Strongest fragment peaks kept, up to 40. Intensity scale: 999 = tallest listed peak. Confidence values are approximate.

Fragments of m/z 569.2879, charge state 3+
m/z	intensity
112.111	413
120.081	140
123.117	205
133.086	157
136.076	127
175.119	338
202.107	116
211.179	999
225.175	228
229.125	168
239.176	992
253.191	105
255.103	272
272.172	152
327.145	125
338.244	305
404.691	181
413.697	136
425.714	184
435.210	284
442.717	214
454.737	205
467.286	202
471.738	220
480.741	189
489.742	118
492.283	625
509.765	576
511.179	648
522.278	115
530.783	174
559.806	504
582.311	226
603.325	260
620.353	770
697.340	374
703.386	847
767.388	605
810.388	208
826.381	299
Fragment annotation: 120.081 is immonium F, 175.119 is y1, 211.179 is a2, 239.176 is b2, 338.244 is b3, 467.286 is b4, 582.311 is b5, 603.325 is y5-NH3, 620.353 is y5, 697.340 is b6, 703.386 is y6-CH4SO, 767.388 is y6, 826.381 is b7
Candidate: [Delta:H(2)C(2)]-VLVEDDEIM[Oxidation]QGFIR, 0.85
Mods: an acetaldehyde adduct on the N-terminus and oxidation on M9 | Backbone bonds with an ion: 9 of 13 | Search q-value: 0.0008 | Protein's organism: Homo sapiens | Precursor neutral mass: 1704.842 Da

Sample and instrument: Sample origin: Homo sapiens. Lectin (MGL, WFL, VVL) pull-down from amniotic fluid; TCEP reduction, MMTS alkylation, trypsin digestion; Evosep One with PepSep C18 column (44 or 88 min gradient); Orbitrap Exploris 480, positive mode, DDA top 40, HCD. The sample: material: amniotic fluid. Digestion of the proteins employed trypsin. Tandem mass spectra were obtained on Orbitrap Exploris 480.